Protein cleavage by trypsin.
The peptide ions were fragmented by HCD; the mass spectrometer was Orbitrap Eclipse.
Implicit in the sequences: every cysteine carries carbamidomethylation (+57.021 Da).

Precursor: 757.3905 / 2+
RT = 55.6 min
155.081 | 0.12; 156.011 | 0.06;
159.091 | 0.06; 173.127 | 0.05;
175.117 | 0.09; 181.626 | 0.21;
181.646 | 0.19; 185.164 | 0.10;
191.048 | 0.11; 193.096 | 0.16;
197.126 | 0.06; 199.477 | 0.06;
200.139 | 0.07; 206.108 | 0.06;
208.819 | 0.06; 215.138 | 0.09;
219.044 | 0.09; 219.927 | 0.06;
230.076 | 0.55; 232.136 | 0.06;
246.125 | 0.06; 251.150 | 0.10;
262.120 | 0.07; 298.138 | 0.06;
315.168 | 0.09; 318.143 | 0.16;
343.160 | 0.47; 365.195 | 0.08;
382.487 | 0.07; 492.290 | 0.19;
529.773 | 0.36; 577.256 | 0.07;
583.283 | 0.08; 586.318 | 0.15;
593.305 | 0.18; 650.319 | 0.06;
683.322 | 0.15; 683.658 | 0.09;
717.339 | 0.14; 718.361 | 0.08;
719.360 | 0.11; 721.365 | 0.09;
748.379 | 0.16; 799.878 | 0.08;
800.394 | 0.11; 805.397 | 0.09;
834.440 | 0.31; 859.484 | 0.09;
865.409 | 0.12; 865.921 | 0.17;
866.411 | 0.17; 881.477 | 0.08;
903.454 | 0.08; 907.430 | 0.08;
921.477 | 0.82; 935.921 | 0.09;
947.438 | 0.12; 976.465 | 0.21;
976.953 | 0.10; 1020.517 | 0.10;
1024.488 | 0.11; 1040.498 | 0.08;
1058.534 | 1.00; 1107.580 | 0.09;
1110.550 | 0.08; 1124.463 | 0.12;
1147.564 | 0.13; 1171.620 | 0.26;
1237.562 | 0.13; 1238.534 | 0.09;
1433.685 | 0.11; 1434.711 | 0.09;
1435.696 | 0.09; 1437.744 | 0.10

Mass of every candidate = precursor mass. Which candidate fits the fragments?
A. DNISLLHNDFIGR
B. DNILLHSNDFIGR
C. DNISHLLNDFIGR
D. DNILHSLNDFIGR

It is D, DNILHSLNDFIGR.

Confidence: firm, 99%
Interpreted peaks: 175.117 y(1) | 230.076 b(2) | 232.136 y(2) | 251.150 internal-LH | 315.168 a(3) | 343.160 b(3) | 492.290 y(4) | 529.773 y(9)++ | 586.318 y(10)++ | 593.305 b(5) | 721.365 y(6) | 748.379 p-H2O++ | 834.440 y(7) | 903.454 y(8)-H2O | 921.477 y(8) | 1058.534 y(9) | 1171.620 y(10)